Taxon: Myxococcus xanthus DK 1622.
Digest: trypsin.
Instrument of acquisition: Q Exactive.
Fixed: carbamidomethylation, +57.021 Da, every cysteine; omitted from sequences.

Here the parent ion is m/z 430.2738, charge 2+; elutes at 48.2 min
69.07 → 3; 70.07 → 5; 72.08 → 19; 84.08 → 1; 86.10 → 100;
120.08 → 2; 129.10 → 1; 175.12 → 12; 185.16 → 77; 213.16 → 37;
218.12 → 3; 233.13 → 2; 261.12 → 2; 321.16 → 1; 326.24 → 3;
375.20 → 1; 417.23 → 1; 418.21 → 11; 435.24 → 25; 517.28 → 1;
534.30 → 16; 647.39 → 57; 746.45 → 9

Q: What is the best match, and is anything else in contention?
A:
- IVIVPYR (prob. 99%)

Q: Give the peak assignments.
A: [(86.10, "Imm-L/I"), (185.16, "a2"), (647.39, "y5"), (213.16, "b2"), (435.24, "y3"), (72.08, "Imm-V"), (534.30, "y4"), (175.12, "y1"), (418.21, "y3-NH3"), (746.45, "y6"), (70.07, "Imm-P"), (326.24, "b3"), (233.13, "int PY-CO"), (261.12, "int PY"), (321.16, "y2-NH3"), (417.23, "y3-H2O"), (517.28, "y4-NH3")]

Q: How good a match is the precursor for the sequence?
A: The error is +0.4 ppm relative to the theoretical m/z of 430.2736.

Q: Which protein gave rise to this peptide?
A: Aminotransferase, class V (MXAN_5155, Q1D215), residues 326 to 332.

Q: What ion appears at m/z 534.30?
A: mz=534.30; ion=y4; description=the last 4 residues (VPYR), charge 1+

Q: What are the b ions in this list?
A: b2 and b3.